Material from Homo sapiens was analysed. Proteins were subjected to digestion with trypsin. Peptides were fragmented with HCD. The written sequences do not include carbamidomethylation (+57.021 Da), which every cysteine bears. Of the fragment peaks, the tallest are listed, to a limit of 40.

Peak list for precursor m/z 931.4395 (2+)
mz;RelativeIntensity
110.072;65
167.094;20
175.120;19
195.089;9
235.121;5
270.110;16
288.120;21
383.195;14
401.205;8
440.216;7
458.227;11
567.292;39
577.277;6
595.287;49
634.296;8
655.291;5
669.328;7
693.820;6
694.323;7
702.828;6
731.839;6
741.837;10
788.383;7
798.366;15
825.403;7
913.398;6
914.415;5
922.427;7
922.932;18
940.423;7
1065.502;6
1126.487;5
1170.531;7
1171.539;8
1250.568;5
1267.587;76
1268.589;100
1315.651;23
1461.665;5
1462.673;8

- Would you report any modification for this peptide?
  Yes, namely acetylation on the N-terminus.

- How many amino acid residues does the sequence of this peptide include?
  17 residues long.

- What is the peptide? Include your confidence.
  [+42.0106]-SGTLGHPGSLDETTYER
Certainty: almost certain, 99%
Also possible: n/a

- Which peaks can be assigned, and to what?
  110.072 (H immonium), 167.094 (GH-CO internal), 175.120 (y1), 195.089 (GH internal), 235.121 (HP internal), 270.110 (b3-H2O), 288.120 (b3), 383.195 (b4-H2O), 401.205 (b4), 440.216 (b5-H2O), 458.227 (b5), 567.292 (a6), 577.277 (b6-H2O), 595.287 (b6), 634.296 (y11++), 669.328 (y5), 693.820 (y12-H2O++), 694.323 (y12-H2O++ isotope), 702.828 (y12++), 798.366 (y6), 913.398 (y7), 922.427 (prec-H2O++), 922.932 (prec-NH3++), 1170.531 (y10), 1171.539 (y10 isotope), 1250.568 (y11-NH3), 1267.587 (y11), 1268.589 (y11 isotope), 1461.665 (y13), 1462.673 (y13 isotope)

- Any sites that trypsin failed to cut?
  Missed sites: 0.

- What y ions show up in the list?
  y1, y5, y6, y7, y10, y11, y12 and y13.